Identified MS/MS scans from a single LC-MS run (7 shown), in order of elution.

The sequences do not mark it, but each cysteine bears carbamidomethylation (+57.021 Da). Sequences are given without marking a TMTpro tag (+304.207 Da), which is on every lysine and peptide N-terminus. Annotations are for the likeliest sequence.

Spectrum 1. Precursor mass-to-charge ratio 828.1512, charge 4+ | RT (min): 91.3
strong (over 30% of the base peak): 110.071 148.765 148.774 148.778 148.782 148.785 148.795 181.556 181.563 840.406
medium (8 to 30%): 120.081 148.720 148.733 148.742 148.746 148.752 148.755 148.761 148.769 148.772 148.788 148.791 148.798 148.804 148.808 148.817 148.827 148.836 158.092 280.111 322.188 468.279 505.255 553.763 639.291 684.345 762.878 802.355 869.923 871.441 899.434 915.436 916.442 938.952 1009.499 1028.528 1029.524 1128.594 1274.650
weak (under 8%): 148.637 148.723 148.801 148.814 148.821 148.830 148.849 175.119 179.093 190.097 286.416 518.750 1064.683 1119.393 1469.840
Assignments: 175.119 y1; 322.188 y2; 639.291 y5; 802.355 y6; 915.436 y7; 1028.528 y8; 1274.650 y10; 468.279 b1; 840.406 b4; 869.923 b12^2; 158.092 y1-NH3; 110.071 immonium H; 120.081 immonium F; 916.442 y7+i
Likeliest peptide: YQEDPAFRPDQSHCFVILYGMEFR
Reliability: 0.90
Precursor error: +1.5 ppm
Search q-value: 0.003
Source protein: 1-phosphatidylinositol 4,5-bisphosphate phosphodiesterase gamma-1 (PLCG1, P19174)

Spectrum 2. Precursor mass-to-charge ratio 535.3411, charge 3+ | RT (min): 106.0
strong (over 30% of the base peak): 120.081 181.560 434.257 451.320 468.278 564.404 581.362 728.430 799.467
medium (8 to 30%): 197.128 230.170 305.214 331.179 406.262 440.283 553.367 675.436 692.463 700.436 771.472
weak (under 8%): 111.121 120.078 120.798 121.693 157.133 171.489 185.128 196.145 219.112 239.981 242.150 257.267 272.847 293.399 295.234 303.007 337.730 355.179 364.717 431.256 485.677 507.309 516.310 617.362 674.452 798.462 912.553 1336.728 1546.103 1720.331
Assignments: 451.320 y1; 564.404 y2; 692.463 y3; 468.278 b1; 581.362 b2; 728.430 b3; 799.467 b4; 912.553 b5; 674.452 y3-H2O; 675.436 y3-NH3; 440.283 a1; 553.367 a2; 700.436 a3; 771.472 a4; 157.133 internal-AL-CO; 185.128 internal-AL; 219.112 internal-FA; 242.150 internal-LQ; 120.081 immonium F; 305.214 cleaved tag
Likeliest peptide: YLFALQLK
Reliability: 0.99
Precursor error: +1.3 ppm
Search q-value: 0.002
Source protein: FERM, ARHGEF and pleckstrin domain-containing protein 2 (FARP2, O94887)

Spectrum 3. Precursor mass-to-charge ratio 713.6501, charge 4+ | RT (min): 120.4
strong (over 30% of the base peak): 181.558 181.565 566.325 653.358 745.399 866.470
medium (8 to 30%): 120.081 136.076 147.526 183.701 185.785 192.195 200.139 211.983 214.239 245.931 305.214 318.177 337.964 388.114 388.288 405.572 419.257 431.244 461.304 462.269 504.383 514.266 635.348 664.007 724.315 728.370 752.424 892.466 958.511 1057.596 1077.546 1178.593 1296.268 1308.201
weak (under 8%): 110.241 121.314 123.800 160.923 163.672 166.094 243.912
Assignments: 462.269 y4; 745.399 y6; 892.466 y7; 1077.546 y9; 1178.593 y10; 419.257 b1; 566.325 b2; 653.358 b3; 752.424 b4; 866.470 b5; 728.370 y6-NH3; 635.348 b3-H2O; 120.081 immonium F; 136.076 immonium Y; 305.214 cleaved tag
Likeliest peptide: NFSVNLYKVTGQFPWSSLR
Reliability: 0.99
Precursor error: +1.2 ppm
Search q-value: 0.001
Source protein: Sorting and assembly machinery component 50 homolog (SAMM50, Q9Y512)

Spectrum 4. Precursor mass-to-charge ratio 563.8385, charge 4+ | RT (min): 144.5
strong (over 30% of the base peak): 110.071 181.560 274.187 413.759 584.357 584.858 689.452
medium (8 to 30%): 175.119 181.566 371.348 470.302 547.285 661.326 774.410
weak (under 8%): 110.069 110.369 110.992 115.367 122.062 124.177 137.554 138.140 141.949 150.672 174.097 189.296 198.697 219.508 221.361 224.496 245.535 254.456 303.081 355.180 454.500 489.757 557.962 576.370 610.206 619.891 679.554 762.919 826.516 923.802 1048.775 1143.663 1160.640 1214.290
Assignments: 175.119 y1; 274.187 y2; 547.285 y5; 661.326 y6; 774.410 y7; 576.370 b3; 689.452 b4; 826.516 b5; 413.759 b5^2; 470.302 b6^2; 584.357 b8^2; 110.071 immonium H; 584.858 b8^2+i
Likeliest peptide: ISAIHILDVLVLNGTDVR
Reliability: 0.99
Precursor error: +1.1 ppm
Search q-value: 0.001
Source protein: Cap-specific mRNA (nucleoside-2'-O-)-methyltransferase 1 (CMTR1, Q8N1G2)

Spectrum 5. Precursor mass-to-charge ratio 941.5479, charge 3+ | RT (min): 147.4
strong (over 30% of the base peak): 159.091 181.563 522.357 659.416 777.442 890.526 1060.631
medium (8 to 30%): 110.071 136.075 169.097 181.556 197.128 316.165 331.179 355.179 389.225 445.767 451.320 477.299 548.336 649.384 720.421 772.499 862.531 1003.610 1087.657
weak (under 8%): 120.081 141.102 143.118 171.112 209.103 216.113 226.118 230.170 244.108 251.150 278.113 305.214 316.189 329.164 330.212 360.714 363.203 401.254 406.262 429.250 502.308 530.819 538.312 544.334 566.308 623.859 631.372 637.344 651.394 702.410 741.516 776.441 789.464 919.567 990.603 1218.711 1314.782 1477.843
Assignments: 451.320 y1; 522.357 y2; 659.416 y3; 330.212 y3^2; 772.499 y4; 919.567 y5; 990.603 y6; 1087.657 y7; 544.334 y7^2; 1314.782 y10; 1477.843 y11; 406.262 b1; 477.299 b2; 548.336 b3; 649.384 b4; 720.421 b5; 777.442 b6; 890.526 b7; 1003.610 b8; 1060.631 b9; 631.372 b4-H2O; 702.410 b5-H2O; 862.531 a7; 141.102 internal-PA-CO; 143.118 internal-GI-CO; 169.097 internal-PA; 171.112 internal-GI; 209.103 internal-HA; 216.113 internal-GW-CO; 244.108 internal-GW; 251.150 internal-IH; 278.113 internal-YGG; 316.165 internal-PAF; 429.250 internal-IPAF; 566.308 internal-PAFIH; 637.344 internal-PAFIHA; 110.071 immonium H; 120.081 immonium F; 136.075 immonium Y; 159.091 immonium W; 305.214 cleaved tag
Likeliest peptide: TAATAGIIGWVYGGIPAFIHAK
Reliability: 0.99
Precursor error: +2.8 ppm
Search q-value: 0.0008
Source protein: Complex I assembly factor TIMMDC1, mitochondrial (TIMMDC1, Q9NPL8)

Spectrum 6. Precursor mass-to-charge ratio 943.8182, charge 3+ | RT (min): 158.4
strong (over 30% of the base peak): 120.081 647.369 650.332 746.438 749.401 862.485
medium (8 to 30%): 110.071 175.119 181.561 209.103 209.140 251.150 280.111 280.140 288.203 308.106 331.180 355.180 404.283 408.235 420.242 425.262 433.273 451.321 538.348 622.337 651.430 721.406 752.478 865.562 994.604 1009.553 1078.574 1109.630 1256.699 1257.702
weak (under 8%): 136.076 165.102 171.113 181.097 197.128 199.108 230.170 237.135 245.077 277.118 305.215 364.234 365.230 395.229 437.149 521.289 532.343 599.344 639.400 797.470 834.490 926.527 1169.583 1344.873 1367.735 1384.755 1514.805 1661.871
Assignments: 175.119 y1; 288.203 y2; 425.262 y3; 538.348 y4; 651.430 y5; 752.478 y6; 865.562 y7; 994.604 y8; 1109.630 y9; 1256.699 y10; 1384.755 y11; 420.242 b1; 521.289 b2; 650.332 b3; 749.401 b4; 862.485 b5; 1009.553 b6; 1169.583 b7; 408.235 y3-NH3; 1367.735 y11-NH3; 622.337 a3; 721.406 a4; 834.490 a5; 245.077 internal-DE; 251.150 internal-LH; 277.118 internal-FE; 280.111 internal-FC-CO; 308.106 internal-FC; 364.234 internal-LLH; 437.149 internal-CFE; 110.071 immonium H; 120.081 immonium F; 305.215 cleaved tag; 1257.702 y10+i
Likeliest peptide: DTEVLFCFEQFDELTLLHLR
Reliability: 0.99
Precursor error: -1.8 ppm
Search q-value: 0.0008
Source protein: Heat shock protein 75 kDa, mitochondrial (TRAP1, Q12931)

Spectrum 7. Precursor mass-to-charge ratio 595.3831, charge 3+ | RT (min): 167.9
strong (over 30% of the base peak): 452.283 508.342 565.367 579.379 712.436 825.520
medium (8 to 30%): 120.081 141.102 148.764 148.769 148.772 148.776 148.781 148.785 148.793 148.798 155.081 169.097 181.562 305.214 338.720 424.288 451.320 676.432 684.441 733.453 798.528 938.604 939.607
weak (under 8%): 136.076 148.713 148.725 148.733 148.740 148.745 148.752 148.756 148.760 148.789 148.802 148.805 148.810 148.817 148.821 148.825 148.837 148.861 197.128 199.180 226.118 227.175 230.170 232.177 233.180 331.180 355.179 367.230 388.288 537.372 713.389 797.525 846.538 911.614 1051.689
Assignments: 451.320 y1; 508.342 y2; 579.379 y3; 676.432 y4; 338.720 y4^2; 733.453 y5; 367.230 y5^2; 846.538 y6; 452.283 b1; 565.367 b2; 712.436 b3; 825.520 b4; 938.604 b5; 1051.689 b6; 424.288 a1; 537.372 a2; 684.441 a3; 797.525 a4; 141.102 internal-PA-CO; 155.081 internal-GP; 169.097 internal-PA; 199.180 internal-LL-CO; 226.118 internal-GPA; 227.175 internal-LL; 120.081 immonium F; 305.214 cleaved tag
Likeliest peptide: FLFLLLGPAGK
Reliability: 0.99
Precursor error: +1.0 ppm
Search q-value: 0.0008
Source protein: Sodium bicarbonate cotransporter 3 (SLC4A7, Q9Y6M7)

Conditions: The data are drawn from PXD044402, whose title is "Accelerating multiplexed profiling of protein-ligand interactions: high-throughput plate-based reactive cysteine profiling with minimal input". Sample from Homo sapiens. Recorded for this sample: strain: HEK293T; material: cell lysate; extract: DBIA-labelled cysteine peptides, streptavidin enrichment. The protease here was trypsin. Precursors were fragmented using HCD; instrument: Orbitrap Eclipse.